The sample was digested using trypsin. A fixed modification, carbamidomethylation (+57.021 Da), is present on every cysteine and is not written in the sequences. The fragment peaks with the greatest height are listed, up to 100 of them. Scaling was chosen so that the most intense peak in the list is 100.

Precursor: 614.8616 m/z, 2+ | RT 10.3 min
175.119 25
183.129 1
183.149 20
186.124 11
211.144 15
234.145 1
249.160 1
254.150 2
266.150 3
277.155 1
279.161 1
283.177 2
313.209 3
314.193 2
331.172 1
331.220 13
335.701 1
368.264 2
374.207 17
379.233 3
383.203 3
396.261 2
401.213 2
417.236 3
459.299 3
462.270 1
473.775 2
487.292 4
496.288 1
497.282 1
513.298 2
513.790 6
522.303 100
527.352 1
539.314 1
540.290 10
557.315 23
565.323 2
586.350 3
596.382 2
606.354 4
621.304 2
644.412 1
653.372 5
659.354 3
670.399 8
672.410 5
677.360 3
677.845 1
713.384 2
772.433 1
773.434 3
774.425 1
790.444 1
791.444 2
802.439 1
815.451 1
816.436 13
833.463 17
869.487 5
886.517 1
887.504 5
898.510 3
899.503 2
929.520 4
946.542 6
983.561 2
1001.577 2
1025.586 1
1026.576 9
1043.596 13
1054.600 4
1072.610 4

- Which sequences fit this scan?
  GKPIYIPERR
Assignment confidence: high, 99%

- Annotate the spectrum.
  175.119  y1
331.220  y2
557.315  y4
670.399  y5
335.701  y5++
833.463  y6
417.236  y6++
946.542  y7
473.775  y7++
1043.596  y8
522.303  y8++
586.350  y9++
186.124  b2
283.177  b3
396.261  b4
672.410  b6
898.510  b8
1054.600  b9
313.209  y2-H2O
314.193  y2-NH3
540.290  y4-NH3
653.372  y5-NH3
815.451  y6-H2O
816.436  y6-NH3
929.520  y7-NH3
1025.586  y8-H2O
1026.576  y8-NH3
513.298  y8-H2O++
513.790  y8-NH3++
266.150  b3-NH3
379.233  b4-NH3
368.264  a4
644.412  a6
606.354  prec-NH3++
183.149  internal PI-CO
211.144  internal PI
249.160  internal IY-CO
277.155  internal IY
374.207  internal PIY
383.203  internal PER
487.292  internal PIYI
496.288  internal IPER
713.384  internal PIYIPE

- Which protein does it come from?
  WAP domain-containing protein (M3Z1Q1, Mustela putorius), residues 25 to 34; the same sequence is also encoded elsewhere (other genes: 1).